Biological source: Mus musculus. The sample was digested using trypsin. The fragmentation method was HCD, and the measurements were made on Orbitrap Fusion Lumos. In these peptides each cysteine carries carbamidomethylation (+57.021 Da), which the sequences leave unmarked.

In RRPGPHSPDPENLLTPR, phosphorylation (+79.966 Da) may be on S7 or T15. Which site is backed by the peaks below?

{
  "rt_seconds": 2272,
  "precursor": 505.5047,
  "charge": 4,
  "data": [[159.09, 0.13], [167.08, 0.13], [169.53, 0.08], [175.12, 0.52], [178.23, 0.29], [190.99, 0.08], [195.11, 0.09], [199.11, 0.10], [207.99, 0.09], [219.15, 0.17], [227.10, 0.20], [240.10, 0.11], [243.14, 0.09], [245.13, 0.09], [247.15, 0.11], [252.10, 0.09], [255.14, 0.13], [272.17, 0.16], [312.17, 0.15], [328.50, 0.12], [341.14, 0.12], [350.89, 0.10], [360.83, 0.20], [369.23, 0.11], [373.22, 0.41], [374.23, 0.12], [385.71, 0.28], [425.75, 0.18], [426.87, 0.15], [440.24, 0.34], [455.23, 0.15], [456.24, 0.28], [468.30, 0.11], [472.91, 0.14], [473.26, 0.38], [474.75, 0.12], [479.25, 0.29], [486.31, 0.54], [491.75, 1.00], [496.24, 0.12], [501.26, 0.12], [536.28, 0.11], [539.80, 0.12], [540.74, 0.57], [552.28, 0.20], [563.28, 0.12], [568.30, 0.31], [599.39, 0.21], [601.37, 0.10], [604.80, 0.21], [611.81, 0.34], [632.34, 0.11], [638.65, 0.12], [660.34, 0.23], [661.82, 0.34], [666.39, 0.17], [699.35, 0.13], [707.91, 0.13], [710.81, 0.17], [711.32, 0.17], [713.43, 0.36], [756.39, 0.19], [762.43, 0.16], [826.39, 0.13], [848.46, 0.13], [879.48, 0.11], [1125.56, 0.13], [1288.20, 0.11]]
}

The ions y3 at 373.22, y4 at 486.31 and b9^2 at 540.74 fit S7 and not T15. So it is S7: RRPGPHS[+79.9663]PDPENLLTPR.

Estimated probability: 99%
Labelled peaks: {"b9-H3PO4^2": 491.75, "b9^2": 540.74, "y4": 486.31, "y1": 175.12, "y3": 373.22, "y6": 713.43, "b12-H3PO4^2": 661.82, "b7-H3PO4^2": 385.71, "y5": 599.39, "b11-H3PO4^2": 604.80, "int(PE)": 227.10, "b9^3": 360.83, "b12^2": 710.81, "y2": 272.17, "y2-NH3": 255.14, "int(PEN)": 341.14, "int(TP)": 199.11}